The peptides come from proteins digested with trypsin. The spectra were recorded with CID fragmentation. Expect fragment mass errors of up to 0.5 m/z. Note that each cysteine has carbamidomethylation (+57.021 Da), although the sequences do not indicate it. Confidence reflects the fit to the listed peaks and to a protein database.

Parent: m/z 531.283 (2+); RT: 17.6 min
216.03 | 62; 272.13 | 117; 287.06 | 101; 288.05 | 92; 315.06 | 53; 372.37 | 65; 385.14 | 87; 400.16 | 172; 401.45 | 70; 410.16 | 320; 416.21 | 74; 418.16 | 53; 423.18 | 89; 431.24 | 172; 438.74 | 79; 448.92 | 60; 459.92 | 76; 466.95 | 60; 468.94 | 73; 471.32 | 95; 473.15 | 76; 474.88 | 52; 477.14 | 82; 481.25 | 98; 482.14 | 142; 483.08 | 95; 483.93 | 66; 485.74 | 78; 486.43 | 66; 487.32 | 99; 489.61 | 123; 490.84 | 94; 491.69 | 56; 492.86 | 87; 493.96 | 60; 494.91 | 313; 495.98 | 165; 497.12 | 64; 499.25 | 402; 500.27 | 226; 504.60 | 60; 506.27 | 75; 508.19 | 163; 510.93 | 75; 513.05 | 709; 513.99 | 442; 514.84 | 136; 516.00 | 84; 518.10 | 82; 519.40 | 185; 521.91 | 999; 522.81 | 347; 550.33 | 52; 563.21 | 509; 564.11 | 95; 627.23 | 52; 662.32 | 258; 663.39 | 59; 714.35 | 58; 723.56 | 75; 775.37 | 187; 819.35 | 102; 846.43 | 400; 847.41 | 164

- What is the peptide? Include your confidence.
    SQALVGASGSGK (99%)

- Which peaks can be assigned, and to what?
  521.91 -> precursor-H2O²⁺, 563.21 -> y_7, 499.25 -> b_5, 846.43 -> y_10, 662.32 -> y_8, 775.37 -> y_9, 400.16 -> b_4, 847.41 -> y_10+i, 482.14 -> b_5-NH3, 287.06 -> b_3, 481.25 -> b_5-H2O, 471.32 -> a_5, 564.11 -> y_7+i, 506.27 -> y_6, 216.03 -> b_2, 663.39 -> y_8+i, 714.35 -> b_8, 418.16 -> y_5-NH3, 627.23 -> b_7

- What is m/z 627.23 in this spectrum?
  That's b_7 at m/z 627.23, in other words the first 7 residues (SQALVGA), charge 1+.

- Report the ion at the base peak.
  m/z 521.91: precursor-H2O²⁺, the whole peptide after loss of water.

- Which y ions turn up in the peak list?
  y6, y7, y8, y9 and y10.

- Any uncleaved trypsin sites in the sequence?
  No site was missed.